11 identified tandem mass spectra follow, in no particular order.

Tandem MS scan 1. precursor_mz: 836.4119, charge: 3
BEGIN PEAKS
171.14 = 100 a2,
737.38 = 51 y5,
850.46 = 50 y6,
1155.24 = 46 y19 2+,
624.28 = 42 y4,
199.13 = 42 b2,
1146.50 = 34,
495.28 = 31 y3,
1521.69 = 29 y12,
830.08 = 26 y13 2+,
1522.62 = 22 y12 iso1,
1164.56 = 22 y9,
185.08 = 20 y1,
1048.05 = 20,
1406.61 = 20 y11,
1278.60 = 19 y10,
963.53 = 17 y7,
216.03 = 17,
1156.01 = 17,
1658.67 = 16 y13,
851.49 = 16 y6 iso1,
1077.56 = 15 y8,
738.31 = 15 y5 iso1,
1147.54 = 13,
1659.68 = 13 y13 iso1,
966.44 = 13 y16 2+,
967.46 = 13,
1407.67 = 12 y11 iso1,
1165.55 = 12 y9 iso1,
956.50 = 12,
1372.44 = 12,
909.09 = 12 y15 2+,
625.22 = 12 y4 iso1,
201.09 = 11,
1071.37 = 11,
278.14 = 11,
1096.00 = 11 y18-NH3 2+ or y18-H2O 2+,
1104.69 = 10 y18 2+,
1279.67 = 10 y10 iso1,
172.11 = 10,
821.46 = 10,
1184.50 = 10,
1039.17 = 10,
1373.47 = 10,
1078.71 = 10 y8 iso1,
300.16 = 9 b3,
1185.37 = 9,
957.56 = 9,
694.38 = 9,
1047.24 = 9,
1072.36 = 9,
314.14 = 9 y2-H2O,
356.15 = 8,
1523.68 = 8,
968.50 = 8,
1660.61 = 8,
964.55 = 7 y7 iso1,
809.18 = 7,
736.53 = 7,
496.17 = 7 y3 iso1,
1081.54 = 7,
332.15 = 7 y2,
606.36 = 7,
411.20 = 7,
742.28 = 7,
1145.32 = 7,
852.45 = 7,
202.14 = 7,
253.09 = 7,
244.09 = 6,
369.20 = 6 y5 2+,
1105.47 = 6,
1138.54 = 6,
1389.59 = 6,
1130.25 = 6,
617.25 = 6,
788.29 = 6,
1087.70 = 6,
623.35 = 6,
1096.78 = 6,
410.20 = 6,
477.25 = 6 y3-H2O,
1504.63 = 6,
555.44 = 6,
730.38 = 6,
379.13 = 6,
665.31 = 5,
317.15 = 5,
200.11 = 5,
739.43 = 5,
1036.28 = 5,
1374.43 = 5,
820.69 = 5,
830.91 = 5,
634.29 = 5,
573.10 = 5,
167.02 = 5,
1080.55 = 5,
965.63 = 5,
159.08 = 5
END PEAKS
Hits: {"VVTNYNSAHDQNSNLLIEYFR(+10.01)": "confident"}
Chemical formula: C104[13C]6H165N27[15N]4O36
Theoretical neutral mass: 2506.2116 Da
Precursor error: +0.9 ppm

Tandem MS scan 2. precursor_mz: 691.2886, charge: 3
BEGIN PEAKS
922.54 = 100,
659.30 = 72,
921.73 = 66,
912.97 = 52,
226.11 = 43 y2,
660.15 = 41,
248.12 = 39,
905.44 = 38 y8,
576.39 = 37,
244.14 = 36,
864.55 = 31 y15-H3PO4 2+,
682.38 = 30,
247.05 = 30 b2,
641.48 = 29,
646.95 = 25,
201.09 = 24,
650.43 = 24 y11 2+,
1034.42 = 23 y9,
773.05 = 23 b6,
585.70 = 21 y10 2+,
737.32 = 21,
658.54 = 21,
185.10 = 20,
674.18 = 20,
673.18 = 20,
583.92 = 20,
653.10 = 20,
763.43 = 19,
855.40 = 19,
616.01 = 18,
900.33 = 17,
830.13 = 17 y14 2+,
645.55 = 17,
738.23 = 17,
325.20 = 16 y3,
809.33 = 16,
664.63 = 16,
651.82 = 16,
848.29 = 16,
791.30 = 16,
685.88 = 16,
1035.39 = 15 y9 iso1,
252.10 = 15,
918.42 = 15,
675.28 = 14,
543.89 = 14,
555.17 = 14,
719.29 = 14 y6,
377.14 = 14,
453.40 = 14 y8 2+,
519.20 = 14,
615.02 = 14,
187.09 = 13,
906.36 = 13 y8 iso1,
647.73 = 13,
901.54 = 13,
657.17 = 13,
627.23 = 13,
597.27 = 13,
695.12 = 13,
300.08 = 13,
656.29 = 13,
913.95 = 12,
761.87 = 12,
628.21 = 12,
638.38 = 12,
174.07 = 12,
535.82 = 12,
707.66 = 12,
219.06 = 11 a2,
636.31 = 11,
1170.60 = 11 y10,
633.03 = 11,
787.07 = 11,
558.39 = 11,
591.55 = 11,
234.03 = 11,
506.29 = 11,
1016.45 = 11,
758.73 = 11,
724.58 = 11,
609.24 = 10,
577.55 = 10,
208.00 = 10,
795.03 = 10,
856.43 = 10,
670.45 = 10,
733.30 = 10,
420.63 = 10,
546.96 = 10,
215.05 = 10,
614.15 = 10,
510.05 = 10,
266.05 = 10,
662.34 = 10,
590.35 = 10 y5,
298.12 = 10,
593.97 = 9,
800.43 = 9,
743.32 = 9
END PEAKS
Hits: {"MDS(+79.97)DEDEK(+8.01)EGEEEK(+8.01)VAK(+8.01)": "confident"}
Chemical formula: C60[13C]18H127N14[15N]6O40PS
Theoretical neutral mass: 2070.8403 Da
Precursor error: +1.8 ppm

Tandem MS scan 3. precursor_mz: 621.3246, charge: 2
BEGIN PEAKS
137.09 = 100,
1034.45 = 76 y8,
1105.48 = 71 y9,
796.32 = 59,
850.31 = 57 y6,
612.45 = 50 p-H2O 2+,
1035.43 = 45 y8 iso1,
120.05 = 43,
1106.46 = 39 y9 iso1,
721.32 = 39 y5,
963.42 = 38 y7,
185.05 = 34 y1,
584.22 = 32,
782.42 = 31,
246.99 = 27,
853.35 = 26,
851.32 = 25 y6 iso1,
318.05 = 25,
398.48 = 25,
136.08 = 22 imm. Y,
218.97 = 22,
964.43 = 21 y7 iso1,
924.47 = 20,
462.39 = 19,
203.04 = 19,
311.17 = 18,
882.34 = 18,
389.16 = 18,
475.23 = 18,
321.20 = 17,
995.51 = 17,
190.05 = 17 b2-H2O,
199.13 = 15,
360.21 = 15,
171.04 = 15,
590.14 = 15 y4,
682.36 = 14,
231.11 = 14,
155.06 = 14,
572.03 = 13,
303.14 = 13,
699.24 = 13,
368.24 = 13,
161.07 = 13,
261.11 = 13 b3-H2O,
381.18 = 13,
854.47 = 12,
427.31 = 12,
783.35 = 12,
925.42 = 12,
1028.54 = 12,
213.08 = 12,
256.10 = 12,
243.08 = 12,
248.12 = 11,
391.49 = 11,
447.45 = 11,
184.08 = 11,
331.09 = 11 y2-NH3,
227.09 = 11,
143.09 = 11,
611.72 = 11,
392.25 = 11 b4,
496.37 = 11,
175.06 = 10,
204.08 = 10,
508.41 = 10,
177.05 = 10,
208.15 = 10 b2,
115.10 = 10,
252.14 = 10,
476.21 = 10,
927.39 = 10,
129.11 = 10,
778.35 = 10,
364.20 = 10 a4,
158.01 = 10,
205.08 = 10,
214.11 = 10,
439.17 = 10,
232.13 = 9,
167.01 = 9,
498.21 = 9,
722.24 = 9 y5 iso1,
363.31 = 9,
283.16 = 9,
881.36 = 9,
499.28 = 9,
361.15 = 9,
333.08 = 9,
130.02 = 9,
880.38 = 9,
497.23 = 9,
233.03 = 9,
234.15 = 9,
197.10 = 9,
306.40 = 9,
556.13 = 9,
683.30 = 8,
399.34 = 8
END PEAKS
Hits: {"K(+8.01)AALEMQNYR(+10.01)": "confident"}
Chemical formula: C40[13C]12H86N10[15N]6O16S
Theoretical neutral mass: 1240.6353 Da
Precursor error: -0.5 ppm

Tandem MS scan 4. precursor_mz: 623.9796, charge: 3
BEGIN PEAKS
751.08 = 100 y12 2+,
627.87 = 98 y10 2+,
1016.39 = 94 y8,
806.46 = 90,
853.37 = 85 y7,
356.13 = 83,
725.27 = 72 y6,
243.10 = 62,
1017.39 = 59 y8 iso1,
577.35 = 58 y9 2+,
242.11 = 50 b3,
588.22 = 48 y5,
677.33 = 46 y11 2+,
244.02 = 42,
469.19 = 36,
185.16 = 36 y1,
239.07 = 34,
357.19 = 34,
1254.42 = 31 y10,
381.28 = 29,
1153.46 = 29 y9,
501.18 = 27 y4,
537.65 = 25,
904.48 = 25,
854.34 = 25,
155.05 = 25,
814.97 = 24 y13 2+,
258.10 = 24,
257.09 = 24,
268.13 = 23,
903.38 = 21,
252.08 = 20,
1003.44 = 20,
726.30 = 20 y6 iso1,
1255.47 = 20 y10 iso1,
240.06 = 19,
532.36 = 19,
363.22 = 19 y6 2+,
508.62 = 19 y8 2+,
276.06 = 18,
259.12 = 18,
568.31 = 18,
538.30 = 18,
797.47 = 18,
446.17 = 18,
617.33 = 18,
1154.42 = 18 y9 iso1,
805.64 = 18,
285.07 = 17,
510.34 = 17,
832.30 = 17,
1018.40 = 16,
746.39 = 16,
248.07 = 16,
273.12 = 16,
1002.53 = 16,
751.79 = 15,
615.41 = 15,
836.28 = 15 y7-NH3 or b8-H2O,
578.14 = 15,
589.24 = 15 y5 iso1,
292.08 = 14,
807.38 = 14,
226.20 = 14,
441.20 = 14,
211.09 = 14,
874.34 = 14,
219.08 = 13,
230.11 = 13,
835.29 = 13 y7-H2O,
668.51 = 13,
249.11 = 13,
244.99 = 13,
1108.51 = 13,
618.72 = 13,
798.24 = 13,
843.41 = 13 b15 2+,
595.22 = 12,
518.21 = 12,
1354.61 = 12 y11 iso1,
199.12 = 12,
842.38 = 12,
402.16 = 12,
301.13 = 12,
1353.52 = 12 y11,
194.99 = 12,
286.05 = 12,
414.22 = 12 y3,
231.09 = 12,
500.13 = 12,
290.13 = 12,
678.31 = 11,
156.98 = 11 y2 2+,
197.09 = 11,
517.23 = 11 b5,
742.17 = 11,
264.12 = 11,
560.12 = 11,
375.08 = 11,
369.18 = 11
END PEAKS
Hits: {"GAIQFVTHYQHSSTQR(+10.01)": "confident"}
Chemical formula: C75[13C]6H122N22[15N]4O25
Theoretical neutral mass: 1868.9157 Da
Precursor error: +0.7 ppm

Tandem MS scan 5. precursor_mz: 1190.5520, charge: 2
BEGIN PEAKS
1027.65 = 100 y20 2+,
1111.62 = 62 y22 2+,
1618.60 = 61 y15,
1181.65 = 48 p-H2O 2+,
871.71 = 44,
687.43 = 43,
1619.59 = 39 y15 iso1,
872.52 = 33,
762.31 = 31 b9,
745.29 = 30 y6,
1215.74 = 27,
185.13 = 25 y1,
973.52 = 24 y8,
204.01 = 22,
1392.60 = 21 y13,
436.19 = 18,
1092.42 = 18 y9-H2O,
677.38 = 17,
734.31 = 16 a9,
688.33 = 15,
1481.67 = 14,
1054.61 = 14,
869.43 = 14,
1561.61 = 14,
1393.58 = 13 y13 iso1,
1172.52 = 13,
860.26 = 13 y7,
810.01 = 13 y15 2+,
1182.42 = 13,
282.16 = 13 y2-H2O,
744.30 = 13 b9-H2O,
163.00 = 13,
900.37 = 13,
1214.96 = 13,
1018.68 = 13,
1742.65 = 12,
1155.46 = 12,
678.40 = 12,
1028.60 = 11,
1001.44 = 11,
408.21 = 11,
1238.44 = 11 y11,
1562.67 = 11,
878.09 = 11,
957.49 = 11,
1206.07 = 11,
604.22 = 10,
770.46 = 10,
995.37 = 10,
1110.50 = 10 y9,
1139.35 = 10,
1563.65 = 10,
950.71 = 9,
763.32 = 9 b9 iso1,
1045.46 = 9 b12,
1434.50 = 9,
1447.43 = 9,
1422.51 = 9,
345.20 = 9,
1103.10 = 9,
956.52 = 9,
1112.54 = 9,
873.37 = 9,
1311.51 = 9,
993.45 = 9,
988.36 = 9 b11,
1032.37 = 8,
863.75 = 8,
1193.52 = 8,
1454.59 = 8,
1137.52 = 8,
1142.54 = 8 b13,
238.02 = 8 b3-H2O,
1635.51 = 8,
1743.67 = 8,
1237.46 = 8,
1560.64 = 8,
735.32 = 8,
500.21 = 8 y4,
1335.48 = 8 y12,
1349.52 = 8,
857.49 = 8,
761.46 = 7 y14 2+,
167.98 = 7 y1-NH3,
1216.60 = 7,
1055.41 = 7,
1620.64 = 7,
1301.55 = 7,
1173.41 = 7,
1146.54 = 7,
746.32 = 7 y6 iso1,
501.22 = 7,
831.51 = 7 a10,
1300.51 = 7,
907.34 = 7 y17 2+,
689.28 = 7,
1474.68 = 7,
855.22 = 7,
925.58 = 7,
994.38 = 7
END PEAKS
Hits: {"ASPAPGSGHPEGPGAHLDMNSLDR(+10.01)": "confident"}
Chemical formula: C92[13C]6H152N28[15N]4O35S
Theoretical neutral mass: 2379.0901 Da
Precursor error: -0.3 ppm

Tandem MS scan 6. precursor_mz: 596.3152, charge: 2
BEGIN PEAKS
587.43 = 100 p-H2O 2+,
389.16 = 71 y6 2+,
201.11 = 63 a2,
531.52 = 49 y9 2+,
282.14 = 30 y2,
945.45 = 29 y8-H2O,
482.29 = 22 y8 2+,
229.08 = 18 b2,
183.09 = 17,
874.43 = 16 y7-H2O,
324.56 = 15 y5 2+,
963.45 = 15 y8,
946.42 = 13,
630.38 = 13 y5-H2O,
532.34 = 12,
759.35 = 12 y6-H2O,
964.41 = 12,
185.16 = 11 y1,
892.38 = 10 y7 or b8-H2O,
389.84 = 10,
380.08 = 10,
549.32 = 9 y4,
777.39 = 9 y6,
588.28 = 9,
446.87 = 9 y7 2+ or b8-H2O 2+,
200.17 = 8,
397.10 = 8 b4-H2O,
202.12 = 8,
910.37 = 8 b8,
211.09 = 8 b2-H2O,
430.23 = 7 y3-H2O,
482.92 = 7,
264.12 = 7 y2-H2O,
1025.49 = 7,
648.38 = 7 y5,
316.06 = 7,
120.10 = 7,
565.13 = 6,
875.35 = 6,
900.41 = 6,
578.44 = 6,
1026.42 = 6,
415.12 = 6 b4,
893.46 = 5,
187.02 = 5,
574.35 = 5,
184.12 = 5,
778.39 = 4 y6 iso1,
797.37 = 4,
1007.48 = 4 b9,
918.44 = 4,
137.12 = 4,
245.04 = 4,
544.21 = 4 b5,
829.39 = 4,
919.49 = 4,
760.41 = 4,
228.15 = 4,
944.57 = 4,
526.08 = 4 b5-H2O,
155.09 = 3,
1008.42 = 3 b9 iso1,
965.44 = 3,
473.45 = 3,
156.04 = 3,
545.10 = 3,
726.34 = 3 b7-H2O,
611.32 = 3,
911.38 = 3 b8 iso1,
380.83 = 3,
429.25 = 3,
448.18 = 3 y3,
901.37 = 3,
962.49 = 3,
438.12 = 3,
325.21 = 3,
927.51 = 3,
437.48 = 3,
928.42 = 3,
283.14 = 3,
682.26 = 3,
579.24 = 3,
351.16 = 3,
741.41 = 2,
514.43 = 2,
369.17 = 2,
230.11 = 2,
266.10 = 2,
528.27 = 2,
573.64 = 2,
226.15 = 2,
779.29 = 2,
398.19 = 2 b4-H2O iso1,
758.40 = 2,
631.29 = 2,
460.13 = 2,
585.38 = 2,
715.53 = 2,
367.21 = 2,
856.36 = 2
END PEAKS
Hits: {"EVADEVTR(+10.01)PR(+10.01)": "confident"}
Chemical formula: C36[13C]12H82N8[15N]8O18
Theoretical neutral mass: 1190.6158 Da
Precursor error: +0.0 ppm

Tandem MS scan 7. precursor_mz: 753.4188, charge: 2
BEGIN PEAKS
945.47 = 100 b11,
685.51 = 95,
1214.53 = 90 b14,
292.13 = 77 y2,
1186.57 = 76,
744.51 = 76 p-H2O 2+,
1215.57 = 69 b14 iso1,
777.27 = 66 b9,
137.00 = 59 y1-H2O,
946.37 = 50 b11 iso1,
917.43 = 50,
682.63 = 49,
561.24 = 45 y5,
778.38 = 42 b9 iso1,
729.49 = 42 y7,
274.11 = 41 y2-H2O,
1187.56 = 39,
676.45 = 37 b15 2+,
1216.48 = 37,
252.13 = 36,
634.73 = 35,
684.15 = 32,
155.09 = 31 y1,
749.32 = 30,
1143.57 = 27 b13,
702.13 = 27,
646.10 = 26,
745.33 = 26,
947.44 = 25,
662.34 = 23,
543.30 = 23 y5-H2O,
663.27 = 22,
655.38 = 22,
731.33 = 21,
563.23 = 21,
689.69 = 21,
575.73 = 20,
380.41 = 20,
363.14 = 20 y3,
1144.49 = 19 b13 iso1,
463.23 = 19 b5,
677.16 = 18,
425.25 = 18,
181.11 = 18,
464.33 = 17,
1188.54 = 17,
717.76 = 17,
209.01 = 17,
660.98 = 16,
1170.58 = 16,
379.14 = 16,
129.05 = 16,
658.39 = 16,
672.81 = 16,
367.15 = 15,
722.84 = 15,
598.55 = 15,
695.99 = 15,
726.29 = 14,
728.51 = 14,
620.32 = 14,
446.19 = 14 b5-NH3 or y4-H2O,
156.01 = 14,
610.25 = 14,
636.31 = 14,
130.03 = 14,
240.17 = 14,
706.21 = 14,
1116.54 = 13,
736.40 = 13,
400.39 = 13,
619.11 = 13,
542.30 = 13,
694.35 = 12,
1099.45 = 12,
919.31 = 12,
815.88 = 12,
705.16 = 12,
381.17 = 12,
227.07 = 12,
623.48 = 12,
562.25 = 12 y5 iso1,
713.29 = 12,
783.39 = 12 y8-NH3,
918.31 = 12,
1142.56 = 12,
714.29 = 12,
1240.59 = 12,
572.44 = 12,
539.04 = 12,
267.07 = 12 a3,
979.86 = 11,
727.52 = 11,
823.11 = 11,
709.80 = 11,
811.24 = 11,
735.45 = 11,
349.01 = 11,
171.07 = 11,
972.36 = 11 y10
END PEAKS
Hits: {"R(+10.01)GAPAAATAPAPTAHK(+8.01)": "confident"}
Chemical formula: C52[13C]12H106N16[15N]6O19
Theoretical neutral mass: 1504.8229 Da
Precursor error: +0.1 ppm

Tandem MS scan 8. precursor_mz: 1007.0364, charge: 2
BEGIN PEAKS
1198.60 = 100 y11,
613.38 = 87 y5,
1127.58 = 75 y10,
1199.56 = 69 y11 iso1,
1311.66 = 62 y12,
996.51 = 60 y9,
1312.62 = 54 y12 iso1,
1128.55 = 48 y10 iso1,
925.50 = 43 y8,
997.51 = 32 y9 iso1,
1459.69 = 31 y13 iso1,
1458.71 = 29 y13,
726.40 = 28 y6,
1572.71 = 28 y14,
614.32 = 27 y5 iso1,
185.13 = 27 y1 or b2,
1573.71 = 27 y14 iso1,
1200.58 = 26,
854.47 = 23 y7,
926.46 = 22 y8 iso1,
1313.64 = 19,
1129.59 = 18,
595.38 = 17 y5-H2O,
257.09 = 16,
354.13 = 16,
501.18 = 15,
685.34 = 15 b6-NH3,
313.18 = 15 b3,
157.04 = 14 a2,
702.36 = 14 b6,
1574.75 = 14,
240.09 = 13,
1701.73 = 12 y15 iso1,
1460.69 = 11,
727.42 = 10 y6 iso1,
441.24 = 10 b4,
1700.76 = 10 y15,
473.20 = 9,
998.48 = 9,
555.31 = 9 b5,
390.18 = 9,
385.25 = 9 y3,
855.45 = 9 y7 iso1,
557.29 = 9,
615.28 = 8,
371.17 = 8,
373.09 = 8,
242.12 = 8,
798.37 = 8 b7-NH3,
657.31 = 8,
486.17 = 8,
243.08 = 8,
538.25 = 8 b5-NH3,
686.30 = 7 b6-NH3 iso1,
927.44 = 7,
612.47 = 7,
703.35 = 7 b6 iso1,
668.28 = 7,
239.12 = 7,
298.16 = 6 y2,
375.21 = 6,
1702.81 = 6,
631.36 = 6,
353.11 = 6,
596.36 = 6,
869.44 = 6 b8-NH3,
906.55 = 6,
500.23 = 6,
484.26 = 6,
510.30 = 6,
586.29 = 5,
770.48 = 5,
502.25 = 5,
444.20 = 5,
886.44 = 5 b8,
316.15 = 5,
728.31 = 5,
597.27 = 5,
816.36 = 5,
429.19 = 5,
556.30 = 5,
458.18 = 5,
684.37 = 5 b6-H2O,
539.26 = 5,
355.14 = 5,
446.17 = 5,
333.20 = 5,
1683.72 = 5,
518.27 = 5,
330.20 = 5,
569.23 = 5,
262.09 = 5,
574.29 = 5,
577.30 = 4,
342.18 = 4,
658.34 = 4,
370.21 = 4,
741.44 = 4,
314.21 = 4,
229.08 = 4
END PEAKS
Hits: {"ALQQNFLAMAAQLPMSIR(+10.01)": "confident"}
Chemical formula: C82[13C]6H147N21[15N]4O24S2
Theoretical neutral mass: 2012.0575 Da
Precursor error: +0.4 ppm

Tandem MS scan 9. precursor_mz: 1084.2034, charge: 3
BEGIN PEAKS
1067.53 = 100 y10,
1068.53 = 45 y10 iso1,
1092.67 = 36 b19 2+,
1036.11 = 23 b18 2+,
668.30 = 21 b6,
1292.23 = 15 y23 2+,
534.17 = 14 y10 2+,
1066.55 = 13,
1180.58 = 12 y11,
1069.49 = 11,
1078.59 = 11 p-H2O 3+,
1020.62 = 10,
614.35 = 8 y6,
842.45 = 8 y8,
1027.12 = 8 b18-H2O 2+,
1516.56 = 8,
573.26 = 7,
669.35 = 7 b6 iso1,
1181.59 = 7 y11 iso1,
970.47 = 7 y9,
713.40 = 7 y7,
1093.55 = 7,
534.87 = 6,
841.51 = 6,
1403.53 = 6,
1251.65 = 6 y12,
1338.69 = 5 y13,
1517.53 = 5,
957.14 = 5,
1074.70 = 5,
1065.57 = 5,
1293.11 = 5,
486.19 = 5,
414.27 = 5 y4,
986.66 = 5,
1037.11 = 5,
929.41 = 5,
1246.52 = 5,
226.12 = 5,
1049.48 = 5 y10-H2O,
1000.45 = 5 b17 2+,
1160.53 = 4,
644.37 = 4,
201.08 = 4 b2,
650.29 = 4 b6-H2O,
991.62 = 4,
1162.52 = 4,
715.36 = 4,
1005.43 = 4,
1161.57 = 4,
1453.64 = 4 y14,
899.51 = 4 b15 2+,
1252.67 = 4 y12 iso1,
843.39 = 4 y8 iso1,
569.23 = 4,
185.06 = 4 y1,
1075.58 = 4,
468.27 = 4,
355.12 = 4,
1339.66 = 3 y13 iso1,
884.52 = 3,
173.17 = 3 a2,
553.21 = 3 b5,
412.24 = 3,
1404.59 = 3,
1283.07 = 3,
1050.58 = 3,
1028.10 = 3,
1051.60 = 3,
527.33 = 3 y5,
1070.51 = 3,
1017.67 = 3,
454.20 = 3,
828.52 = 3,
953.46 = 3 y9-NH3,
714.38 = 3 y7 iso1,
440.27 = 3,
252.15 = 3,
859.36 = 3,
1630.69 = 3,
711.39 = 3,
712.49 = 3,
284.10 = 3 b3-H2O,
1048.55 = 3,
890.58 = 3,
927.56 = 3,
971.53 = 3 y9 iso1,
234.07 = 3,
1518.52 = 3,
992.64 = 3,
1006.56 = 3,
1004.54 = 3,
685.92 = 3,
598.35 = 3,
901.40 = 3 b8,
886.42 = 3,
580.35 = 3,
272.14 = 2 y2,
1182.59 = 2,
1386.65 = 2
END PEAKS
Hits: {"VTTDK(+8.01)DPK(+8.01)EEK(+8.01)EEEDDSALPQEVSIAASR(+10.01)": "confident"}
Chemical formula: C109[13C]24H218N26[15N]10O56
Theoretical neutral mass: 3249.5826 Da
Precursor error: +1.8 ppm

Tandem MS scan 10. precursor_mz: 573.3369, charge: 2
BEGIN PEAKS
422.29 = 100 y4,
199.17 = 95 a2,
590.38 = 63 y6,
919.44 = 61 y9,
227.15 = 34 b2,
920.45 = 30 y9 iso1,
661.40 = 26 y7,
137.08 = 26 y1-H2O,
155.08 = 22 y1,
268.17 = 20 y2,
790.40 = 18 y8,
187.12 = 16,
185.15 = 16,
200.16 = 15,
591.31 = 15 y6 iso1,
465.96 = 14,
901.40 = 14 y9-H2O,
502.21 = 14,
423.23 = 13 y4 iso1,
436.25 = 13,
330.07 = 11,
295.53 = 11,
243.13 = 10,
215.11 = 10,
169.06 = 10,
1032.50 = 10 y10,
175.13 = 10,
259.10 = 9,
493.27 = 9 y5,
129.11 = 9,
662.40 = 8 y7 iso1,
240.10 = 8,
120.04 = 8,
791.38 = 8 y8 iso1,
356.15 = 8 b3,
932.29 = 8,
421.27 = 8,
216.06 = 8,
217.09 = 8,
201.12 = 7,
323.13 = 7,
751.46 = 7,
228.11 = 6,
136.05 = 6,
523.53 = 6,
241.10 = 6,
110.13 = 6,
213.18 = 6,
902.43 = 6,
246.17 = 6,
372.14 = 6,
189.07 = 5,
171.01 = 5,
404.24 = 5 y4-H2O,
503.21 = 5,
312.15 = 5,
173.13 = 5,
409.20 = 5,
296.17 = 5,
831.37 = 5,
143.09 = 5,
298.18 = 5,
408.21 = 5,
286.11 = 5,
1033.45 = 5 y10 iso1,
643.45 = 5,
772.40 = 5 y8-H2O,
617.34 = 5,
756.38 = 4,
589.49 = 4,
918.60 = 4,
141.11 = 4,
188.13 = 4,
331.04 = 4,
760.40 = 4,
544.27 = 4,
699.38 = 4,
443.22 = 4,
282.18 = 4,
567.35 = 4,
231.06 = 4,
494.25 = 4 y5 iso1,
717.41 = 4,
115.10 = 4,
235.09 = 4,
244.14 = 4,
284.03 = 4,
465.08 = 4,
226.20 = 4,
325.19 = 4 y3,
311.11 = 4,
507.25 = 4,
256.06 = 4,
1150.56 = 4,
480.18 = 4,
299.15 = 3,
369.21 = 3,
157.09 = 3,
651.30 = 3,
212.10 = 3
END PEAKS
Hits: {"IIEEAPAPGIK(+8.01)": "confident"}
Chemical formula: C46[13C]6H88N10[15N]2O16
Theoretical neutral mass: 1144.6583 Da
Precursor error: +0.8 ppm

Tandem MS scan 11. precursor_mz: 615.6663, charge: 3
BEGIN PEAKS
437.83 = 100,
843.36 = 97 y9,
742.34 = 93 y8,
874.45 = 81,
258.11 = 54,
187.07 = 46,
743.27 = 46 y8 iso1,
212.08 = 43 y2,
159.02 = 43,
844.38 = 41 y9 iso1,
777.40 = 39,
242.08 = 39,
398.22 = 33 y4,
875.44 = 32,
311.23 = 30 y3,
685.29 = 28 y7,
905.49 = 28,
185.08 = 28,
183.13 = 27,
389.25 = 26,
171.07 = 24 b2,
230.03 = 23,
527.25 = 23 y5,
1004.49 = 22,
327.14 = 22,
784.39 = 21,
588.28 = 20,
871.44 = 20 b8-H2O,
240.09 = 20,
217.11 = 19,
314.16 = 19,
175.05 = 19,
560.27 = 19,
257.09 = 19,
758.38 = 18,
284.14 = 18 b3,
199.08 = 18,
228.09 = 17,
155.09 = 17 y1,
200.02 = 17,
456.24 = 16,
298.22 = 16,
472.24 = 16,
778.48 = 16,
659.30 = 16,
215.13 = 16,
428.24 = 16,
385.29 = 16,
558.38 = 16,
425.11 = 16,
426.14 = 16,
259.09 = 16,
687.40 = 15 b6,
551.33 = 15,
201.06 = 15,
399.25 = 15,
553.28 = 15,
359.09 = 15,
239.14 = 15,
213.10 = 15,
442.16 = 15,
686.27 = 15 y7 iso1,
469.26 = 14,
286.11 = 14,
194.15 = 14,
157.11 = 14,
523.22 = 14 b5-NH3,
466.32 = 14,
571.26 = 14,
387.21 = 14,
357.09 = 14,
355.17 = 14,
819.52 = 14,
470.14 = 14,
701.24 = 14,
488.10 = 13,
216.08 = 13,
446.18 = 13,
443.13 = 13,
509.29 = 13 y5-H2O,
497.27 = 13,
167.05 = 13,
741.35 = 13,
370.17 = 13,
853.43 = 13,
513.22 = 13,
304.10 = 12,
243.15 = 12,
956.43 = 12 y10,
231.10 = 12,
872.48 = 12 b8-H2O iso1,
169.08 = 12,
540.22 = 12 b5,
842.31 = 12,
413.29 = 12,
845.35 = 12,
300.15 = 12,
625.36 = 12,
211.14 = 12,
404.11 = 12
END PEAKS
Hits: {"GLIQQFTTITGASESVGK(+8.01)": "confident"}
Chemical formula: C74[13C]6H133N19[15N]2O28
Theoretical neutral mass: 1843.9771 Da
Precursor error: -0.0 ppm

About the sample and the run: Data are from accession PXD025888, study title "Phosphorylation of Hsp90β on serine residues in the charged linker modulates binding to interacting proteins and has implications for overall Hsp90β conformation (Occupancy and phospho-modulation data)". Organism(s): Homo sapiens. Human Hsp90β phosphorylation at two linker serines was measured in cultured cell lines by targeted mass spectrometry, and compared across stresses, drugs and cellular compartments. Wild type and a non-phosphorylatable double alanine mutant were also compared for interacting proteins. Measurements were performed with Orbitrap Fusion as the instrument. MS2 resolution: low (0.5 m/z tolerance).